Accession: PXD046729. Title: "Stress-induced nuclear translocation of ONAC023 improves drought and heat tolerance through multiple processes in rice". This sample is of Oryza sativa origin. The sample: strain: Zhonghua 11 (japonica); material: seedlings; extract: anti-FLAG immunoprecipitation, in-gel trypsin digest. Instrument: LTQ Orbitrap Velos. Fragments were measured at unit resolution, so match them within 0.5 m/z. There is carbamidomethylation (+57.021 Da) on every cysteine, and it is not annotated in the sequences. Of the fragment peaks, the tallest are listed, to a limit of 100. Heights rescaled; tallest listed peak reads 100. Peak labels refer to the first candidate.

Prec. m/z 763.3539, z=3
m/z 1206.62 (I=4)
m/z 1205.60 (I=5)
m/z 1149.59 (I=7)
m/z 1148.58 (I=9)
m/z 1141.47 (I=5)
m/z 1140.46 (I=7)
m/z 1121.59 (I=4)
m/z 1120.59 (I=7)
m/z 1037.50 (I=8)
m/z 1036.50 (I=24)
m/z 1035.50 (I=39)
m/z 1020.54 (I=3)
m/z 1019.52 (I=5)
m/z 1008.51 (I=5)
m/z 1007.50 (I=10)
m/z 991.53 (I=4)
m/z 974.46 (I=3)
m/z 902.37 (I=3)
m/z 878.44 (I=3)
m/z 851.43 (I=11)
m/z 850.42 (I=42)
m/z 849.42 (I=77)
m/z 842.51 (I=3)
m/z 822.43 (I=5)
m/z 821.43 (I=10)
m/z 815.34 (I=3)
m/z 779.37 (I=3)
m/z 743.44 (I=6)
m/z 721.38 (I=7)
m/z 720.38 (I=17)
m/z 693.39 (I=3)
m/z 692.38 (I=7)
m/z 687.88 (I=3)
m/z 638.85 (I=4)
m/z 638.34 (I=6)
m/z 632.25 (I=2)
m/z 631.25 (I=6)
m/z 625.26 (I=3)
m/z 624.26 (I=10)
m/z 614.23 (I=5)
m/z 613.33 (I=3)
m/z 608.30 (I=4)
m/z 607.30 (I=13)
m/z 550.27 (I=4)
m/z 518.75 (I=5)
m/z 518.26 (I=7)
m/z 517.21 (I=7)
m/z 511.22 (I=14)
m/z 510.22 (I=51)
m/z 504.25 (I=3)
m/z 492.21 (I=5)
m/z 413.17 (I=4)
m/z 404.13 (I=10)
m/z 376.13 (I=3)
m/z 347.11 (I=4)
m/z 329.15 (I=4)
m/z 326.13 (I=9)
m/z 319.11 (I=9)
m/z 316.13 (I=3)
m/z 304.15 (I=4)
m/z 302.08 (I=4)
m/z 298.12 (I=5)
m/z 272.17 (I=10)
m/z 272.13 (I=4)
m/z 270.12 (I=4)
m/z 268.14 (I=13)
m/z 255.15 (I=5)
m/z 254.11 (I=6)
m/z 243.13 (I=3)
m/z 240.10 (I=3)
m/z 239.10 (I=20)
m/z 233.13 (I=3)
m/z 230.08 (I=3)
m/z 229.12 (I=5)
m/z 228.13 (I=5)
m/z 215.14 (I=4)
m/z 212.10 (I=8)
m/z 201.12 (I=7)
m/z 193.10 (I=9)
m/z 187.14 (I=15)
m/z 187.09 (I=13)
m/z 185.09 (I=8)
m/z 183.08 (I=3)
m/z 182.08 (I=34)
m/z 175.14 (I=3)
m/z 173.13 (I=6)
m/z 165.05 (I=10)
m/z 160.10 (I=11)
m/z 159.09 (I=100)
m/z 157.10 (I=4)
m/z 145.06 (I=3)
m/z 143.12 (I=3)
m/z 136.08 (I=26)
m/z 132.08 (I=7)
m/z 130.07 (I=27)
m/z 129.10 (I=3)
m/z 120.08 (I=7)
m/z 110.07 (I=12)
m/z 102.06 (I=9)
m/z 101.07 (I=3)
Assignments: none
Potential peptides: no reliable match
Observed mass: 2287.040 Da